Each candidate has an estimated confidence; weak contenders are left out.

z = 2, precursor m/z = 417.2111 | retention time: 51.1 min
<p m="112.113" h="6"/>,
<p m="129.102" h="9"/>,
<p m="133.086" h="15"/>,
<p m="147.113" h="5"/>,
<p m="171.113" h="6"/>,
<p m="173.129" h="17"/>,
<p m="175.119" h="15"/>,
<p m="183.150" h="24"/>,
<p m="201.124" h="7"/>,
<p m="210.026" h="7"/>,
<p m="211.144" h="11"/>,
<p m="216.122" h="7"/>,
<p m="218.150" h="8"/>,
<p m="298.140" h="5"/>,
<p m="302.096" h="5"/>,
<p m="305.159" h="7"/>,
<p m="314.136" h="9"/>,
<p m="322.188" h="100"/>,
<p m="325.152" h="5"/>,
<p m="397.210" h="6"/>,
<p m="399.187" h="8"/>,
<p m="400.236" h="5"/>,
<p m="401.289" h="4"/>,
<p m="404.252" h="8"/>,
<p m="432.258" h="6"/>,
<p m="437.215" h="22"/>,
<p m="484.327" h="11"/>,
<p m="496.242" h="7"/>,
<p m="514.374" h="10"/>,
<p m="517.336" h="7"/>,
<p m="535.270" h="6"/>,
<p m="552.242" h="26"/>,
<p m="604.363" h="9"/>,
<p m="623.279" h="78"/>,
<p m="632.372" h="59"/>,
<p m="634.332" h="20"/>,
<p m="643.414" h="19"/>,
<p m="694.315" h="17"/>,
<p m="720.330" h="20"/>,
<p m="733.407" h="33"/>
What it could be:
1. IPADDFR (99%)
Modified residues: none; Bond coverage: 6 of 6; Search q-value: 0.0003; Residues the ladder does not order: none
Fragment ions:
<p m="112.113" h="6"/> [unknown],
<p m="129.102" h="9"/> [unknown],
<p m="133.086" h="15"/> [unknown],
<p m="147.113" h="5"/> [unknown],
<p m="171.113" h="6"/> [unknown],
<p m="173.129" h="17"/> [unknown],
<p m="175.119" h="15"/> [y1],
<p m="183.150" h="24"/> [a2],
<p m="201.124" h="7"/> [unknown],
<p m="210.026" h="7"/> [unknown],
<p m="211.144" h="11"/> [b2],
<p m="216.122" h="7"/> [unknown],
<p m="218.150" h="8"/> [unknown],
<p m="298.140" h="5"/> [unknown],
<p m="302.096" h="5"/> [internal ADD],
<p m="305.159" h="7"/> [y2-NH3],
<p m="314.136" h="9"/> [unknown],
<p m="322.188" h="100"/> [y2],
<p m="325.152" h="5"/> [unknown],
<p m="397.210" h="6"/> [b4],
<p m="399.187" h="8"/> [unknown],
<p m="400.236" h="5"/> [unknown],
<p m="401.289" h="4"/> [unknown],
<p m="404.252" h="8"/> [unknown],
<p m="432.258" h="6"/> [unknown],
<p m="437.215" h="22"/> [y3],
<p m="484.327" h="11"/> [unknown],
<p m="496.242" h="7"/> [unknown],
<p m="514.374" h="10"/> [unknown],
<p m="517.336" h="7"/> [unknown],
<p m="535.270" h="6"/> [unknown],
<p m="552.242" h="26"/> [y4],
<p m="604.363" h="9"/> [unknown],
<p m="623.279" h="78"/> [y5],
<p m="632.372" h="59"/> [unknown],
<p m="634.332" h="20"/> [unknown],
<p m="643.414" h="19"/> [unknown],
<p m="694.315" h="17"/> [unknown],
<p m="720.330" h="20"/> [y6],
<p m="733.407" h="33"/> [unknown]

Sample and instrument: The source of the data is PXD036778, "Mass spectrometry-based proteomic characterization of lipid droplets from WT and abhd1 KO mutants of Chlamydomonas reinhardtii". The sample was sourced from Chlamydomonas reinhardtii. The sample: material: isolated lipid droplets; treatment: nitrogen starvation; genotype: abhd1-1 knockout. The peptides result from digestion with trypsin. Spectrometer: Q Exactive HF.